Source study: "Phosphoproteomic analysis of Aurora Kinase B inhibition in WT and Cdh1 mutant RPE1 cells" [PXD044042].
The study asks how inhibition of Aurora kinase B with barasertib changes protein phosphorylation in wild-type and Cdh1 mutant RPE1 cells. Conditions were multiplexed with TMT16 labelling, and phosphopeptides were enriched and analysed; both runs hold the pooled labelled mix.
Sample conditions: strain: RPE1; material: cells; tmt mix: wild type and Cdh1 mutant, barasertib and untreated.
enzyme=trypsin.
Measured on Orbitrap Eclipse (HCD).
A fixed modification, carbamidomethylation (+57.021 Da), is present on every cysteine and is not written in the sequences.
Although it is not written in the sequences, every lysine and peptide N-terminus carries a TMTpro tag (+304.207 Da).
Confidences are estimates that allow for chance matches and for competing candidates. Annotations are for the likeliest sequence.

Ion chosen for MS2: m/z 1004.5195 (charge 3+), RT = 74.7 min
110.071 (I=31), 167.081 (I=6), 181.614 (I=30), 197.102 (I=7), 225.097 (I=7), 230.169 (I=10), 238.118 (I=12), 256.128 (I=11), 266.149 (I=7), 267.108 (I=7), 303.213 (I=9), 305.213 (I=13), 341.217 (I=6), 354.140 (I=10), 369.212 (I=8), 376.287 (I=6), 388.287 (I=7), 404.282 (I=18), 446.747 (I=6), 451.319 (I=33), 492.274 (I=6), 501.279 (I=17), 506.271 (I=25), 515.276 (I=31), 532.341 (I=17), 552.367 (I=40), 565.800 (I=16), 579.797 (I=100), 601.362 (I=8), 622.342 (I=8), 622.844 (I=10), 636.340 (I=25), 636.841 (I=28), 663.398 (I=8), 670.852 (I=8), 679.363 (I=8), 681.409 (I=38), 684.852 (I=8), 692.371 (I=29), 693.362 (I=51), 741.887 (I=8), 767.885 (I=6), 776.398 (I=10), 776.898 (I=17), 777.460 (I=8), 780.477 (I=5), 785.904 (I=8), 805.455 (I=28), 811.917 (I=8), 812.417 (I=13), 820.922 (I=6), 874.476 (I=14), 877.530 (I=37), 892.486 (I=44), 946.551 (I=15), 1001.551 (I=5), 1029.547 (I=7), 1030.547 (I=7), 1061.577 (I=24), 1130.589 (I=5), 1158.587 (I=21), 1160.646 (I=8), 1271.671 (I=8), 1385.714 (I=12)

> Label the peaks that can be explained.
m/z 110.071: imm(H)
m/z 197.102: internal SH-CO
m/z 225.097: internal SH
m/z 238.118: internal PSA-H2O
m/z 256.128: internal PSA
m/z 267.108: internal HE
m/z 305.213: tag ion
m/z 354.140: internal SHE
m/z 369.212: internal PSAI
m/z 376.287: a1+
m/z 404.282: b1+
m/z 451.319: y1+
m/z 506.271: b6-H2O++
m/z 515.276: b6++
m/z 532.341: b2+
m/z 552.367: y2+
m/z 579.797: b7++
m/z 636.340: b8++
m/z 636.841: b8++ isotope
m/z 663.398: y3-H2O+
m/z 681.409: y3+
m/z 684.852: b9-NH3++
m/z 692.371: b3+
m/z 693.362: b9++
m/z 741.887: b10++
m/z 776.398: b11-H2O++
m/z 776.898: b11-H2O++ isotope
m/z 777.460: a4+
m/z 780.477: y4+
m/z 805.455: b4+
m/z 811.917: b12-H2O++
m/z 812.417: b12-H2O++ isotope
m/z 820.922: b12++
m/z 874.476: b5-H2O+
m/z 877.530: y5+
m/z 892.486: b5+
m/z 946.551: y6-H3PO4+
m/z 1001.551: a6+
m/z 1029.547: b6+
m/z 1030.547: b6+ isotope
m/z 1061.577: y7-H3PO4+
m/z 1130.589: a7+
m/z 1158.587: b7+
m/z 1160.646: y8-H3PO4+
m/z 1271.671: b8+
m/z 1385.714: b9+

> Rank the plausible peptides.
VQCISHEINPSAIVDS[Phospho]PVETK
Match confidence: confident
Other possibilities: none in contention

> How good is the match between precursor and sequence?
Since the calculated m/z is 1004.5183, the error works out to +1.2 ppm.

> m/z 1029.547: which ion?
Peak at m/z 1029.547, assigned b6+: the first 6 residues (VQCISH), charge 1+.

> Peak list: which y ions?
y1, y2, y3, y4 and y5.